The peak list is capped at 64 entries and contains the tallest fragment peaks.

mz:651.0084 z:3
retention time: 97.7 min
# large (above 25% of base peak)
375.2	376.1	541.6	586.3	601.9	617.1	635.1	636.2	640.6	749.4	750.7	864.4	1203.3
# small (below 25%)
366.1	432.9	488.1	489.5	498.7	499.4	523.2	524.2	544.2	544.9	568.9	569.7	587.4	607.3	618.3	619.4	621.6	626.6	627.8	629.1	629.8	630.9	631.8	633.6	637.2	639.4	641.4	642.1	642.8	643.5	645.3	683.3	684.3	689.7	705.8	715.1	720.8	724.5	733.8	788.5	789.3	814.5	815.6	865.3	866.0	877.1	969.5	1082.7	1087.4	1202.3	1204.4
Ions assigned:
m/z 375.2: y4++
m/z 432.9: y5++
m/z 488.1: b6++
m/z 489.5: y6++
m/z 523.2: y2
m/z 524.2: y2 M+1
m/z 544.2: b7++
m/z 586.3: b3
m/z 601.9: b8++
m/z 635.1: y8++
m/z 683.3: b4 or y9++
m/z 705.8: b10-H2O++
m/z 749.4: y4
m/z 788.5: b11++ or y11-H2O++
m/z 814.5: b5
m/z 864.4: y5
m/z 865.3: y5 M+1
m/z 1087.4: b7
Peptide: [+229.1629]-QEVPMC[+57.0215]IDPEFK[+229.1629]
How sure: confident, 99%
Close rivals: -
PTMs: a TMT 6/10/11-plex tag on the N-terminus, carbamidomethylation on C6 and a TMT 6/10/11-plex tag on K12 | Calculated mass: 1949.9997 Da | Precursor error: +1.9 ppm | Matched intensity: 37% | Backbone bonds with an ion: 7 of 11 | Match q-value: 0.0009 | Source protein: Constitutive coactivator of peroxisome proliferator-activated receptor gamma (Fam120b, Q6RI63) | Measured neutral mass: 1950.003 Da

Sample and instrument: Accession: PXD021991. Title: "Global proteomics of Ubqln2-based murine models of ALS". Species listed for the study: Homo sapiens and Mus musculus. Conditions of this sample: material: hippocampus; tmt channels: Ubqln2 knockout and wild type littermates mixed; method: TMT10-plex SPS-MS3, Orbitrap Fusion; fraction: 1. The protein sample was treated with trypsin for digestion. Tandem mass spectra were obtained by CID. Low-resolution MS/MS; allow 0.5 m/z on fragment masses.